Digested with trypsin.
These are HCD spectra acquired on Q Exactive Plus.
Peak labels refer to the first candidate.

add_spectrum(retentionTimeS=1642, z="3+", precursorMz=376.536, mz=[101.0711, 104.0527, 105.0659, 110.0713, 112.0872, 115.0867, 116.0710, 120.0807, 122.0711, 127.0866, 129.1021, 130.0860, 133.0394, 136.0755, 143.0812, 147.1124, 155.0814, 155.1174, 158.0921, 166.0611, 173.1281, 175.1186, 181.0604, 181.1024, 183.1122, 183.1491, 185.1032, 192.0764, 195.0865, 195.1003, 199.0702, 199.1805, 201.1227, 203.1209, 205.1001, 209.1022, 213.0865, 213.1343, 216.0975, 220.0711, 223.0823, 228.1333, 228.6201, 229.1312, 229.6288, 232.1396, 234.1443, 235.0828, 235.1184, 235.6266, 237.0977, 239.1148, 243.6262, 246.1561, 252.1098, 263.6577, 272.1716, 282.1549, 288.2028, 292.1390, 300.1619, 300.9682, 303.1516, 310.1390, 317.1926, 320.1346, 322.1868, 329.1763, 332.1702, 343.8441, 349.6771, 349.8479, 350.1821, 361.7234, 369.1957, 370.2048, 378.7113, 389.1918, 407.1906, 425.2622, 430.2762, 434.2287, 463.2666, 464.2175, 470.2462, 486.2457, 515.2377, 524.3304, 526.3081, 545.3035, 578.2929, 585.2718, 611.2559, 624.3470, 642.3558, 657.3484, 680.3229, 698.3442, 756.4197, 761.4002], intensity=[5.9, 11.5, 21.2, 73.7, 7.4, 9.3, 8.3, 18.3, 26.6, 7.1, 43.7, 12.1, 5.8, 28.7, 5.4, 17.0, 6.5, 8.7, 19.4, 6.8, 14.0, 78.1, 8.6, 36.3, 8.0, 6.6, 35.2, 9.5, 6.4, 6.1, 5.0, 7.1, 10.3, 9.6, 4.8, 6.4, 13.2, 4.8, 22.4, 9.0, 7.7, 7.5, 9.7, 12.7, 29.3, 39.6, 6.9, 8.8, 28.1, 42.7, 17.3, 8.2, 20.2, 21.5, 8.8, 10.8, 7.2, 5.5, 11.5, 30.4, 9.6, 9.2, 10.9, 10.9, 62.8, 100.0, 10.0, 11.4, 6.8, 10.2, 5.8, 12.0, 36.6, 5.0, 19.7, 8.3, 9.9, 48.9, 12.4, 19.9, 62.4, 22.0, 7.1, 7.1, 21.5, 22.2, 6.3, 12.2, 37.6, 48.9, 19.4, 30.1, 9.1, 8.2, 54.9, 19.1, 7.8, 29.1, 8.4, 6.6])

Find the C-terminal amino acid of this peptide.
Arginine, symbol R.

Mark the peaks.
  110.0713 imm H
  112.0872 imm R-NH3
  158.0921 y1-NH3
  175.1186 y1
  195.1003 b4²⁺
  229.1312 y2-NH3
  235.1184 b2
  243.6262 b5²⁺
  246.1561 y2
  292.1390 b3
  310.1390 internal PPD
  317.1926 y3
  370.2048 y7²⁺
  389.1918 b4
  407.1906 internal PPPD
  430.2762 y4
  486.2457 b5
  545.3035 y5
  624.3470 y6-H2O
  642.3558 y6

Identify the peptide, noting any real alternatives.
PHGPPPDLAAR, probability 99%

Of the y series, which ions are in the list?
y1, y2, y3, y4, y5, y6 and y7.

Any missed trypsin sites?
No missed sites.

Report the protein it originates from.
UDP-N-acetylhexosamine pyrophosphorylase-like protein 1 (UAP1L1, Q3KQV9), residues 60 to 70.